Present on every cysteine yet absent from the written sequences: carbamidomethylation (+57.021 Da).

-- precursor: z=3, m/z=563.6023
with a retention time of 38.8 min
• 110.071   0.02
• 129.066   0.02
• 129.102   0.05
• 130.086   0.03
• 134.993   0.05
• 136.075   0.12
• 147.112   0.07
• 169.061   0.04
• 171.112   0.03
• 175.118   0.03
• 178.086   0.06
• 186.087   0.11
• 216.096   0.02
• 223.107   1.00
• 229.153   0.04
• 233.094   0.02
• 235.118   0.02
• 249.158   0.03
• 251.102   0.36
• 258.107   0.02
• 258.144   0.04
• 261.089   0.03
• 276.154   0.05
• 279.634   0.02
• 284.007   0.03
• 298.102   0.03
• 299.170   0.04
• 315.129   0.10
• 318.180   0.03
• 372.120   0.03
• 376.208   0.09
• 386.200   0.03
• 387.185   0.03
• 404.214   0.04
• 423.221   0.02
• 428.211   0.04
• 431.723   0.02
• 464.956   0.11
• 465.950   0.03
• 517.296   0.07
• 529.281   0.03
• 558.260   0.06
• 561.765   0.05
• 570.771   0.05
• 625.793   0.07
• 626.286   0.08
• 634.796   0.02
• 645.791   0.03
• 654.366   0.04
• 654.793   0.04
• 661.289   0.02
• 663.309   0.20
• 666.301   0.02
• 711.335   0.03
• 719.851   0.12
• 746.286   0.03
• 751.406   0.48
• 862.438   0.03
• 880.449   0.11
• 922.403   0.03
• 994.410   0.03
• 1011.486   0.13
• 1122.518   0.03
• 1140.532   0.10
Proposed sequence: SYLGQEMEPHLQEK (prob. 99%)
Formula: C73H113N19O25S | Calculated monoisotopic mass: 1687.7876 Da | Precursor error: -1.5 ppm | Intensity explained: 82% | Species: Homo sapiens | Precursor neutral mass: 1687.785 Da
Matched peaks: 110.071 -> H immonium, 129.102 -> y1-H2O, 130.086 -> y1-NH3, 136.075 -> Y immonium, 147.112 -> y1, 171.112 -> internal LG, 186.087 -> internal GQ, 223.107 -> a2, 233.094 -> b2-H2O, 235.118 -> internal PH, 251.102 -> b2, 258.107 -> internal QE, 258.144 -> y2-H2O, 261.089 -> internal EM, 276.154 -> y2, 299.170 -> internal LGQ, 315.129 -> internal GQE, 376.208 -> y6^2, 386.200 -> y3-H2O, 387.185 -> y3-NH3, 404.214 -> y3, 428.211 -> internal LGQE, 431.723 -> y7-H2O^2, 517.296 -> y4, 561.765 -> y9-H2O^2, 570.771 -> y9^2, 625.793 -> y10-H2O^2, 626.286 -> y10-NH3^2, 634.796 -> y10^2, 654.793 -> y11-NH3^2, 663.309 -> y11^2, 711.335 -> y12-NH3^2, 719.851 -> y12^2, 751.406 -> y6, 862.438 -> y7-H2O, 880.449 -> y7, 1011.486 -> y8, 1122.518 -> y9-H2O, 1140.532 -> y9

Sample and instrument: Taxonomy: Homo sapiens. Method used for fragmentation: HCD.